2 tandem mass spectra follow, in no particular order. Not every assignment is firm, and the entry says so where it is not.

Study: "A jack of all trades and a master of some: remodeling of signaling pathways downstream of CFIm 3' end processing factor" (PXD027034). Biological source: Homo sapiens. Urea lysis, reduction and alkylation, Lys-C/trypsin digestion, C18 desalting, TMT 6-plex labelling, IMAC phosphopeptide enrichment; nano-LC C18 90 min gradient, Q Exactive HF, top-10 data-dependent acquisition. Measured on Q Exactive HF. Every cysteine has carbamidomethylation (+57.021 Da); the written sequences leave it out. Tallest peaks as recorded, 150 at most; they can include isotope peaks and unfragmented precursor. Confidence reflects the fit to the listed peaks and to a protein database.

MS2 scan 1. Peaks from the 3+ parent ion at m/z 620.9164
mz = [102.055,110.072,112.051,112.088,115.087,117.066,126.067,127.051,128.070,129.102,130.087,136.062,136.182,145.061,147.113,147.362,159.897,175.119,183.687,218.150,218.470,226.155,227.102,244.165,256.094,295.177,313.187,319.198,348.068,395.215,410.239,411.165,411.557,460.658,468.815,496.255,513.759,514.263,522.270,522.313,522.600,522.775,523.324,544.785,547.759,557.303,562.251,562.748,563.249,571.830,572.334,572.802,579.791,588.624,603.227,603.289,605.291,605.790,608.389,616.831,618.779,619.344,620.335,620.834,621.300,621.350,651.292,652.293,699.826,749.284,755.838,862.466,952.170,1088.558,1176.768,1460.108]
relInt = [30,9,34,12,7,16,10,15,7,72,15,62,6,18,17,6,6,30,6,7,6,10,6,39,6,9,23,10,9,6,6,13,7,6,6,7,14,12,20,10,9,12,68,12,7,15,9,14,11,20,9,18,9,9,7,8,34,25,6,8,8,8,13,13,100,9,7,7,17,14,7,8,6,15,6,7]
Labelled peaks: none made
Candidates: not identified

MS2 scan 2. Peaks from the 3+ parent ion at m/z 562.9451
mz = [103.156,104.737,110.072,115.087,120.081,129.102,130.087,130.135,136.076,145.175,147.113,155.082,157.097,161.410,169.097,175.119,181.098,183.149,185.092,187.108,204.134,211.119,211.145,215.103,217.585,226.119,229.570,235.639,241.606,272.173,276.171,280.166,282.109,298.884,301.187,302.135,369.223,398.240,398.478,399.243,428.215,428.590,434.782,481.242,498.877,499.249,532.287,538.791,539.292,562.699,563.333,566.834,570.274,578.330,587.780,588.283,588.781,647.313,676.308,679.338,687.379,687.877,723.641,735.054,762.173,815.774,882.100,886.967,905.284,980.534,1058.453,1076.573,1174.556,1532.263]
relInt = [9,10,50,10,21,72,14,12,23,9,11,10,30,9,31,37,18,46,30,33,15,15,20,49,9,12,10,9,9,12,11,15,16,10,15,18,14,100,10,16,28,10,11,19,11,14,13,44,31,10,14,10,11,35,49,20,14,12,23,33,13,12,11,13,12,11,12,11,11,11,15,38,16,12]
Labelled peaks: none made
Candidates: unassigned